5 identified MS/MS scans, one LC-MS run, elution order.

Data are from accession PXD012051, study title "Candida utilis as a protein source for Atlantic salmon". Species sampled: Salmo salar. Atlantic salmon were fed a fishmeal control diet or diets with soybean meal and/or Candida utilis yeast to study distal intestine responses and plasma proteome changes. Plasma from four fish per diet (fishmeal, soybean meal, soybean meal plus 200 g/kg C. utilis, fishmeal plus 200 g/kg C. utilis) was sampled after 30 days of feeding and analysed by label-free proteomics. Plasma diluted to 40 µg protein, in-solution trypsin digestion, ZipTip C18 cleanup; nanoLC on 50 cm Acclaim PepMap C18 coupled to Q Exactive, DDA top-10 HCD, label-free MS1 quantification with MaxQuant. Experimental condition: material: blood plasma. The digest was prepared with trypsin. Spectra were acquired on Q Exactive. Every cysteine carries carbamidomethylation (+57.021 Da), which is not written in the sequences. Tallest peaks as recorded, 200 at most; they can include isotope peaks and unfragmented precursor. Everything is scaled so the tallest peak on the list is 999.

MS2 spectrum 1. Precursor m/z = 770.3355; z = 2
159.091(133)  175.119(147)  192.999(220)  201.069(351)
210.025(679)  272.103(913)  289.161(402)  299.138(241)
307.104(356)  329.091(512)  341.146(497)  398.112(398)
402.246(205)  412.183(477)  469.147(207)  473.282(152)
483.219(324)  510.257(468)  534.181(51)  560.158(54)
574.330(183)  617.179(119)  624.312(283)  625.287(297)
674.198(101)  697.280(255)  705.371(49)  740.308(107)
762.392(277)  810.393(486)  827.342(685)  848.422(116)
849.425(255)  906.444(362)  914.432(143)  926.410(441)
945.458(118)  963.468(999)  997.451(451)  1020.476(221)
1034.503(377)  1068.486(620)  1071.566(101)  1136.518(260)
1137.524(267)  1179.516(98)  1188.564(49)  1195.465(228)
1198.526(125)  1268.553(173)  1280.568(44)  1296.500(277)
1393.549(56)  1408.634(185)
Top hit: QGCCAGGSGMTALGGR
Chance of being right: 0.90
Peaks accounted for:
963.47 → y(11)
329.09 → b(3)-NH3
289.16 → y(3)
1034.50 → y(12)
906.44 → y(10)
762.39 → y(8)
849.43 → y(9)
402.25 → y(4)
574.33 → y(6)
473.28 → y(5)
175.12 → y(1)
617.18 → b(6)-NH3
945.46 → y(11)-H2O
674.20 → b(7)-NH3
560.16 → b(5)-NH3
705.37 → y(7)

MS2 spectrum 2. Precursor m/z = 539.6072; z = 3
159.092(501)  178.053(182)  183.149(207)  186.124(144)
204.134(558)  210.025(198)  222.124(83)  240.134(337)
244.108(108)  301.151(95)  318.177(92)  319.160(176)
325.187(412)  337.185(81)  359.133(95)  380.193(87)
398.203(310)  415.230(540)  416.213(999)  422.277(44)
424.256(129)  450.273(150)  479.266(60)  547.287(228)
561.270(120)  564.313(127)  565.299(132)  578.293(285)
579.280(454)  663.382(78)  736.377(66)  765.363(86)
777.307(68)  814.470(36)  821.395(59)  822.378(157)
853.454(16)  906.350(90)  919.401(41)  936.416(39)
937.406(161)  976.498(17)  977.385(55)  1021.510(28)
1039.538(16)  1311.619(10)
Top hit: EKPLNVNGWYPN[+0.9840]GK
Chance of being right: 0.90
Close rivals: EKPLNVN[+0.9840]GWYPNGK - 0.05
Localization is not certain.
Peaks accounted for (top candidate):
416.21 → y(4)
204.13 → y(2)
159.09 → immonium W
579.28 → y(5)
325.19 → internal PLN
240.13 → b(2)-H2O
398.20 → y(4)-H2O
319.16 → y(3)
822.38 → y(7)
450.27 → b(4)-H2O
186.12 → y(2)-H2O
565.30 → b(5)-NH3
424.26 → internal PLNV
564.31 → b(5)-H2O
244.11 → internal GW
301.15 → y(3)-H2O
765.36 → y(6)
337.19 → b(3)-H2O
663.38 → b(6)-H2O
919.40 → y(8)-NH3
936.42 → y(8)
1021.51 → b(9)-NH3

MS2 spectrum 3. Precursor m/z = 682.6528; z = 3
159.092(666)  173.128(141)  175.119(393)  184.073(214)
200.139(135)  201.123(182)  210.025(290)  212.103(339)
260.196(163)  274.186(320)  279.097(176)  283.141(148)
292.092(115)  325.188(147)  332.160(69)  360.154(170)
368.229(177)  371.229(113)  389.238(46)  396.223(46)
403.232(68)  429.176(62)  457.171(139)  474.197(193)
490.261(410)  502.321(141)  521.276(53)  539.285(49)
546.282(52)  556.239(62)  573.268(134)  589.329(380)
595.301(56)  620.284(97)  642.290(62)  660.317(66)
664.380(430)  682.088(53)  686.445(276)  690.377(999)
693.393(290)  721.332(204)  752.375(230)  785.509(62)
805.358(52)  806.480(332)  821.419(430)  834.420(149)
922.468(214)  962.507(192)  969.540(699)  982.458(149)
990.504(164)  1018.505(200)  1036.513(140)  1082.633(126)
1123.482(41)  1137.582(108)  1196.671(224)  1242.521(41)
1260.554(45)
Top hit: NPDFVSYWNTMTVSEVR selected as M+1
Chance of being right: 0.99
Peaks accounted for:
690.38 → y(6)
159.09 → immonium W
821.42 → y(7)
490.26 → y(4)
175.12 → y(1)
589.33 → y(5)
212.10 → b(2)
274.19 → y(2)
922.47 → y(8)
1018.51 → y(9)-H2O
474.20 → b(4)
201.12 → internal TV
360.15 → internal PDF
173.13 → internal TV-CO
1036.51 → y(9)
457.17 → b(4)-NH3
573.27 → b(5)
403.23 → y(3)
556.24 → b(5)-NH3
642.29 → b(6)-H2O
805.36 → b(7)-H2O
1123.48 → b(9)

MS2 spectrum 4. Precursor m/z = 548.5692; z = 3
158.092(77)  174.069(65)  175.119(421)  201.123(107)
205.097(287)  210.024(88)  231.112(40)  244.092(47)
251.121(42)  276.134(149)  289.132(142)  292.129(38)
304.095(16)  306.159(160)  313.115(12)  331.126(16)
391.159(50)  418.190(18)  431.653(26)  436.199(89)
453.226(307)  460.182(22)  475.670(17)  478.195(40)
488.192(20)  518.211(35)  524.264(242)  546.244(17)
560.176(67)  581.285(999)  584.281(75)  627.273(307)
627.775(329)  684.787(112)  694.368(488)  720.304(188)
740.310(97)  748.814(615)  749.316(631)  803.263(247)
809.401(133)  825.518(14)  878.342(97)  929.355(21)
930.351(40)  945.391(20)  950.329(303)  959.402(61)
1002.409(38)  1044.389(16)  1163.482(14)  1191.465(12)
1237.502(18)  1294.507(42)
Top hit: FGADSFGMDLGAFMR + a sodium ion in place of a proton (+21.982 Da) (site open)
Chance of being right: 0.90
Peaks accounted for:
581.29 → y(5)
749.32 → y(14)++ iso1
748.81 → y(14)++
694.37 → y(6)
175.12 → y(1)
627.78 → y(11)++ iso1
453.23 → y(3)
627.27 → y(11)++
950.33 → b(9)
205.10 → b(2)
524.26 → y(4)
720.30 → y(13)++
306.16 → y(2)
276.13 → b(3)
289.13 → y(2)-NH3
684.79 → y(12)++
436.20 → y(3)-NH3
158.09 → y(1)-NH3
391.16 → b(4)
244.09 → internal GAD
478.20 → b(5)
292.13 → internal SFG
1002.41 → y(9)-NH3
460.18 → b(5)-H2O
945.39 → y(8)-NH3
331.13 → internal GADS
1163.48 → a(12)
1191.47 → b(12)

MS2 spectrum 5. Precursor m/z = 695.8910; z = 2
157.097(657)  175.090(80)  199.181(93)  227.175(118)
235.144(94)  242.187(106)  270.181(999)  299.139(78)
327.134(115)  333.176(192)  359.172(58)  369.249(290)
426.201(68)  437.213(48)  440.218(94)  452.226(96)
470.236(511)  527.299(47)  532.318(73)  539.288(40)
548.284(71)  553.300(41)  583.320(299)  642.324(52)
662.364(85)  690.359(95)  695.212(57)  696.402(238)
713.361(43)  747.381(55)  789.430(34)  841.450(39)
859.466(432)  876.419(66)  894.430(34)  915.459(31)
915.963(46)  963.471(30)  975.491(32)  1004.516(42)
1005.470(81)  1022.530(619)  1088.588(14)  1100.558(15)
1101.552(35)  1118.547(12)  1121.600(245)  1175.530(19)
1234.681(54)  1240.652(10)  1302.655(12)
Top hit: [+43.0058]-LLVYYILHGEK
Chance of being right: 0.90
Peaks accounted for:
270.18 → b(2)
157.10 → b(1)
1022.53 → y(8)
470.24 → y(4)
859.47 → y(7)
583.32 → y(5)
369.25 → b(3)
1121.60 → y(9)
333.18 → y(3)
227.18 → internal IL
327.13 → internal YY
242.19 → a(2)
452.23 → y(4)-H2O
440.22 → internal YYI
199.18 → internal IL-CO
299.14 → internal YY-CO
532.32 → b(4)
426.20 → internal VYY
1234.68 → y(10)
437.21 → internal LHGE
527.30 → internal YILH
1004.52 → y(8)-H2O
553.30 → internal YYIL
539.29 → internal LVYY
841.45 → y(7)-H2O